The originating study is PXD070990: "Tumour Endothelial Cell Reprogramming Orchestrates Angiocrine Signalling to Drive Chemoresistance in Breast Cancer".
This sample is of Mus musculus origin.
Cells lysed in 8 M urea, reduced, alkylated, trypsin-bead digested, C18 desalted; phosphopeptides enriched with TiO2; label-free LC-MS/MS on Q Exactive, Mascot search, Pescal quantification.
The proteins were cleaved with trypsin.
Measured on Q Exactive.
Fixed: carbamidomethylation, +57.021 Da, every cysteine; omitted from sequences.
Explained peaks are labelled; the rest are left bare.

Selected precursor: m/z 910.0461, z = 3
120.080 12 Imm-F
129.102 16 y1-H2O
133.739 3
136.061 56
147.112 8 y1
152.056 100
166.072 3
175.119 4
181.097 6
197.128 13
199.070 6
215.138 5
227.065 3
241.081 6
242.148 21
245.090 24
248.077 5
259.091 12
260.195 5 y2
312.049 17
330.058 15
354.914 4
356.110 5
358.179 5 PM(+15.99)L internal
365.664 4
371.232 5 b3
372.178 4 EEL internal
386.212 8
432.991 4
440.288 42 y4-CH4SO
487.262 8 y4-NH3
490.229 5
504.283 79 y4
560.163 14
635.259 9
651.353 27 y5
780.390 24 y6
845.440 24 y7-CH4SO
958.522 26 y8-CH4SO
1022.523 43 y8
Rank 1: KELS(+79.97)EES(+79.97)EDEELQLEEFPM(+15.99)LK
How sure: highly likely, 90%
Modified residues: phosphorylation on S4, phosphorylation on S7 and oxidation on M19 | Theoretical neutral mass: 2727.1163 Da | Precursor mass error: +0.1 ppm | Intensity explained: 48% | Backbone bonds with an ion: 7 of 20 | From protein: DnaJ homolog subfamily C member 2 (Dnajc2, P54103) | Protein positions: 57-77 | Species: Mus musculus | Neutral mass: 2727.116 Da